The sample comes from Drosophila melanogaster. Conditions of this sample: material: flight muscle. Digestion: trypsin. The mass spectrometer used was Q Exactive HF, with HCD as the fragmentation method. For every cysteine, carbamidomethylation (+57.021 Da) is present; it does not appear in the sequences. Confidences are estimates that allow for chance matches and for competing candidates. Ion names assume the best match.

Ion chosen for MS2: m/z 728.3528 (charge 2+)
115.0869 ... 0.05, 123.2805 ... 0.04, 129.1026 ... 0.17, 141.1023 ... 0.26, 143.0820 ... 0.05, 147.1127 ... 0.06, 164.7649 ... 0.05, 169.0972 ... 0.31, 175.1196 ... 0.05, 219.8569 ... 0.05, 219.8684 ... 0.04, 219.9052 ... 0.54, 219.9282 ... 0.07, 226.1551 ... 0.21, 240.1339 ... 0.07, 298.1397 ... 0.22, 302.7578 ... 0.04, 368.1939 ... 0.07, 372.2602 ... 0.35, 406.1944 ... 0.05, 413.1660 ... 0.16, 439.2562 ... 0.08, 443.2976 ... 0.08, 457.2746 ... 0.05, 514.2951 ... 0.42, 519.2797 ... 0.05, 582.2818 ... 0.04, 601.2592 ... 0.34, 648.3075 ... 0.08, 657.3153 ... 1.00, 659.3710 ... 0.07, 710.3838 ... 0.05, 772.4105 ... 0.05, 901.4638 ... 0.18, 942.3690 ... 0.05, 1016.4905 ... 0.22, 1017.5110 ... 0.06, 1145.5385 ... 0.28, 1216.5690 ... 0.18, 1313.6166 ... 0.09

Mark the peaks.
657.3153,y12^2+
372.2602,y3
169.0972,internal-AP
1145.5385,y10
141.1023,internal-AP-28
298.1397,internal-PAE
1016.4905,y9
226.1551,internal-PK
1216.5690,y11
901.4638,y8
129.1026,y1-18
413.1660,internal-PAED
1313.6166,y12
648.3075,y12-18^2+
443.2976,y4
240.1339,b3
147.1127,y1
115.0869,a2
942.3690,b9
143.0820,b2

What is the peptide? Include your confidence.
1. AAPAEDEEEAAPKK, probability 0.99